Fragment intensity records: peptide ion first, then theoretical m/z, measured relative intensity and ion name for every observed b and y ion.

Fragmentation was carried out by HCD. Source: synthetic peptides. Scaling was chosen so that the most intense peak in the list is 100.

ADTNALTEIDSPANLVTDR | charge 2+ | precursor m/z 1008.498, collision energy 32
175.119 28 y1
187.071 5 b2
288.119 6 b3
290.146 4 y2
391.194 22 y3
402.162 18 b4
473.199 47 b5
490.262 16 y4
586.283 16 b6
603.346 9 y5
687.331 6 b7
717.389 6 y6
788.426 5 y7
816.373 8 b8
885.479 53 y8
929.457 4 b9
972.511 84 y9
1087.538 88 y10
1131.516 2 b11
1200.622 60 y11
1329.664 52 y12
1430.712 100 y13
1543.796 27 y14
1614.833 6 y15

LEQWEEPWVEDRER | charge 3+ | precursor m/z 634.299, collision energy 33
175.119 14 y1
230.635 5 y3++
243.134 27 b2
288.148 5 y4++
304.162 4 y2
352.670 3 y5++
371.193 11 b3
402.204 4 y6++
460.263 18 y3
495.244 5 y7++
543.770 100 y8++
557.272 3 b4
575.290 5 y4
608.291 34 y9++
672.813 61 y10++
686.314 2 b5
704.332 3 y5
765.852 100 y11++
803.401 2 y6
829.882 52 y12++
894.403 23 y13++
912.410 2 b7
989.480 2 y7
1086.533 5 y8

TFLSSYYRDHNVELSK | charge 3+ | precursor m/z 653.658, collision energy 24
147.113 1 y1
234.145 2 y2
249.123 39 b2
347.229 2 y3
362.207 6 b3
449.239 2 b4
630.820 3 y10++
689.383 1 y6
712.352 5 y11++
755.868 14 y12++
799.384 59 y13++
806.873 2 b13++
826.442 1 y7
855.926 100 y14++
929.460 4 y15++

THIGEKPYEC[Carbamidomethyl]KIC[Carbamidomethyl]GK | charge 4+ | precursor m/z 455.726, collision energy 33
147.113 9 y1
204.134 19 y2
239.114 100 b2
303.176 2 y5++
352.198 30 b3
364.165 49 y3
382.208 3 b7++
383.191 20 y6++
385.516 34 y9+++
409.219 10 b4
447.712 5 y7++
463.740 3 b8++
477.249 33 y4
490.236 14 y12+++
527.930 15 y13+++
528.261 16 b9++
529.244 26 y8++
538.262 16 b5
573.617 6 y14+++
577.770 69 y9++
605.344 9 y5
608.277 2 b10++
641.818 12 y10++
666.357 4 b6
672.324 2 b11++
706.339 3 y11++
734.850 24 y12++
765.375 14 y6
791.392 4 y13++
894.417 16 y7
1057.480 8 y8
1154.533 12 y9

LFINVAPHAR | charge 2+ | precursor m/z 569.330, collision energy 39
175.119 36 y1
246.156 10 y2
261.160 65 b2
276.156 2 y5++
374.244 2 b3
383.215 6 y3
480.268 77 y4
488.287 3 b4
551.305 76 y5
650.373 39 y6
764.416 100 y7
877.500 58 y8
1024.569 5 y9

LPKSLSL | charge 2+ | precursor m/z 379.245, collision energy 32
132.102 100 y1
211.144 47 b2
219.134 53 y2
339.239 28 b3
426.271 10 b4
539.355 23 b5
626.387 32 b6

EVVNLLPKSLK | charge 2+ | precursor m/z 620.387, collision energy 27
147.113 13 y1
229.118 60 b2
260.197 4 y2
328.187 13 b3
347.229 10 y3
399.776 2 y7++
442.230 13 b4
456.797 17 y8++
475.324 4 y4
506.332 81 y9++
555.314 22 b5
555.866 10 y10++
572.377 100 y5
668.398 7 b6
685.461 61 y6
798.545 29 y7
912.588 65 y8
980.578 3 b9
1011.656 42 y9
1093.662 4 b10

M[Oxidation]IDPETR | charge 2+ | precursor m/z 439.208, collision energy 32
175.119 8 y1
251.635 7 y4++
261.127 8 b2
276.167 25 y2
376.154 6 b3
405.209 2 y3
502.262 100 y4
617.289 23 y5
730.373 4 y6

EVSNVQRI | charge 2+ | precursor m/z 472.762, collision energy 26
132.102 5 y1
229.118 18 b2
288.203 23 y2
315.190 3 y5++
316.150 1 b3
358.706 8 y6++
408.240 2 y7++
416.262 51 y3
430.193 3 b4
515.330 28 y4
529.262 2 b5
629.373 21 y5
657.320 2 b6
716.405 100 y6

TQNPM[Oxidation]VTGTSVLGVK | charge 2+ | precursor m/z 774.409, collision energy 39
147.113 27 y1
230.114 100 b2
246.181 10 y2
303.203 43 y3
344.156 40 b3
416.287 45 y4
515.355 11 y5
554.308 2 y11++
588.245 1 b5
602.387 15 y6
602.834 10 y12++
703.435 7 y7
760.456 27 y8
861.504 40 y9
960.572 25 y10
1107.608 3 y11
1204.661 3 y12

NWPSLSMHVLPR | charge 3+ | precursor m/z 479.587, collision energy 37
175.119 38 y1
272.172 57 y2
301.130 11 b2
311.195 48 y5++
376.715 13 y6++
385.256 54 y3
420.231 17 y7++
476.773 15 y8++
484.324 88 y4
520.289 27 y9++
568.816 20 y10++
621.383 88 y5
752.424 45 y6
839.456 100 y7
952.540 37 y8
1039.572 57 y9

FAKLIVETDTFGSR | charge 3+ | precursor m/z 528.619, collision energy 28
175.119 7 y1
219.113 11 b2
233.624 7 y4++
262.151 6 y2
284.148 8 y5++
319.172 83 y3
336.726 5 b6++
341.661 2 y6++
347.208 8 b3
392.185 7 y7++
401.247 12 b7++
451.771 9 b8++
460.292 21 b4
466.241 100 y4
506.241 3 y9++
509.284 5 b9++
559.808 10 b10++
567.289 93 y5
573.376 56 b5
672.444 41 b6
682.315 70 y6
718.891 7 y13++
783.363 62 y7
801.487 31 b7
902.535 4 b8
912.406 27 y8
1011.474 5 y9
1017.562 10 b9
1118.609 5 b10

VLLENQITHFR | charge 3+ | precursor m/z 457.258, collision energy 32
175.119 18 y1
213.160 38 b2
230.127 2 y3++
280.651 3 y4++
322.187 26 y2
326.244 2 b3
401.222 4 y6++
458.243 26 y7++
459.246 37 y3
522.765 21 y8++
560.294 100 y4
579.307 34 y9++
598.327 5 b10++
635.849 8 y10++
673.378 56 y5
801.437 26 y6
915.480 47 y7
1044.522 23 y8
1157.606 2 y9

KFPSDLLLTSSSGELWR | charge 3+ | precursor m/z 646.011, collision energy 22
175.119 14 y1
276.171 11 b2
361.198 23 y2
401.229 20 b7++
417.709 9 y7++
457.771 37 b8++
461.225 14 y8++
474.282 14 y3
508.295 60 b9++
511.749 29 y9++
551.811 11 b10++
568.291 14 y10++
595.327 6 b11++
603.325 14 y4
638.843 6 b12++
660.346 100 y5
667.354 3 b13++
688.366 31 b6
731.875 6 b14++
747.378 77 y6
788.417 6 b15++
801.451 94 b7
830.931 6 y15++
834.410 69 y7
881.457 3 b16++
904.465 6 y16++
914.535 57 b8
921.442 66 y8
1015.582 17 b9
1022.490 57 y9
1102.614 6 b10
1135.574 9 y10